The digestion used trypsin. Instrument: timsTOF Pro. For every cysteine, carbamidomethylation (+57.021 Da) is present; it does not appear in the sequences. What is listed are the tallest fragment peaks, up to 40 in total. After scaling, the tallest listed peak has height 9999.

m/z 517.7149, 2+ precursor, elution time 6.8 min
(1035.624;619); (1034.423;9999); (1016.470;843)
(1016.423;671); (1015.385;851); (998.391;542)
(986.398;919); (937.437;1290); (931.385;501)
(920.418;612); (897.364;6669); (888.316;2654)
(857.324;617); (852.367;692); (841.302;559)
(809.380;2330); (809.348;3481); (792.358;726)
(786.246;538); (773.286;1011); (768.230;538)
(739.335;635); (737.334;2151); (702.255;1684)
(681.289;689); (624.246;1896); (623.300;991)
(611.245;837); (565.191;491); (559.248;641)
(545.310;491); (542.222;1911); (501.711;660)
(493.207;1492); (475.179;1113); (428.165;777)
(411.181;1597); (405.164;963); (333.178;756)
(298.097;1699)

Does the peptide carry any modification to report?
No, none.

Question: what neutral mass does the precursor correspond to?
Neutral mass: 1033.415 Da; formula: (m/z − 1.00728) × 2.

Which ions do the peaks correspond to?
333.178 y(3) +ADK; 493.207 y(4) +C; 624.246 y(5) +M; 737.334 y(6) +L; 897.364 y(7) +C; 298.097 b(2) +HC; 411.181 b(3) +L; 542.222 b(4) +M; 702.255 b(5) +C; 773.286 b(6) +A; 888.316 b(7) +D; 1034.423 precursor; 405.164 internal CLM; 565.191 internal CLMC

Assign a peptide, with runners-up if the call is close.
HCLMCADK, 99%